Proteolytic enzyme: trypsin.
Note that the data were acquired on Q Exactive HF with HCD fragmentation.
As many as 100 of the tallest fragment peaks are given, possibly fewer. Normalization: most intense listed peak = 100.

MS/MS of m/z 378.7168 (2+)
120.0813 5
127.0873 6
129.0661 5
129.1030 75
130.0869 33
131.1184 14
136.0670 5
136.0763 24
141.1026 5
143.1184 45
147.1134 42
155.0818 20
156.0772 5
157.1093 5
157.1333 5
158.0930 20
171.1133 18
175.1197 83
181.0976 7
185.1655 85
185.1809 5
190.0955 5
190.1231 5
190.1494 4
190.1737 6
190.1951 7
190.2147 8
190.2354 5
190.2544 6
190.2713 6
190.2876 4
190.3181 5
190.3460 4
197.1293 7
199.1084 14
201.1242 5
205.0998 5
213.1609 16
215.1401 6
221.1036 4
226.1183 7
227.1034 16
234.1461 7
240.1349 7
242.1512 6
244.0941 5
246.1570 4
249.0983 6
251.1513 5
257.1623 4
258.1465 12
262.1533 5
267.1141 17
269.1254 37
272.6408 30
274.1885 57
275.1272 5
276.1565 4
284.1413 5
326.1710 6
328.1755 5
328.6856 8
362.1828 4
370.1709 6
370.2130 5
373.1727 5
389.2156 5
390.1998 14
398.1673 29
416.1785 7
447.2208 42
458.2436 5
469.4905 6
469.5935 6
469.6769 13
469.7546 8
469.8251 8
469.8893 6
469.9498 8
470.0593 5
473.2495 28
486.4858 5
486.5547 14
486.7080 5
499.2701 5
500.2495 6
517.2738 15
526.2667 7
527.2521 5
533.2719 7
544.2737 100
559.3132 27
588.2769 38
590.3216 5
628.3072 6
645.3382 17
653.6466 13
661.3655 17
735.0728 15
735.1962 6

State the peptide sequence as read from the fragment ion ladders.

Precursor m/z 378.7168, charge 2+, neutral mass 755.419 Da.

y ions read from the C-terminal end; the starting point is water plus a proton (19.018):
y1 147.1134: +128.0956 = K
y2 276.1565: +129.0431 = E
y3 390.1998: +114.0433 = N
y4 447.2208: +57.0210 = G
y5 544.2737: +97.0529 = P
MH+ exceeds the last y ion by 212.15, corresponding to possibly L/I + V

That gives [212.15 Da]PGNEK; these steps do not settle the rest.

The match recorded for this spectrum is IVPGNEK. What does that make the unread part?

IV weighs 212.152, for the gap of 212.15.
Total: 755.418 Da calculated, 755.419 Da from the precursor.

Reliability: secure
Assignments:
y1-H2O: 129.1030
y1-NH3: 130.0869
y1: 147.1134
a2: 185.1655
b2: 213.1609
y2-H2O: 258.1465
int PGN: 269.1254
y5^2+: 272.6408
y2: 276.1565
y3-NH3: 373.1727
y3: 390.1998
int PGNE: 398.1673
y4: 447.2208
y5-H2O: 526.2667
y5-NH3: 527.2521
y5: 544.2737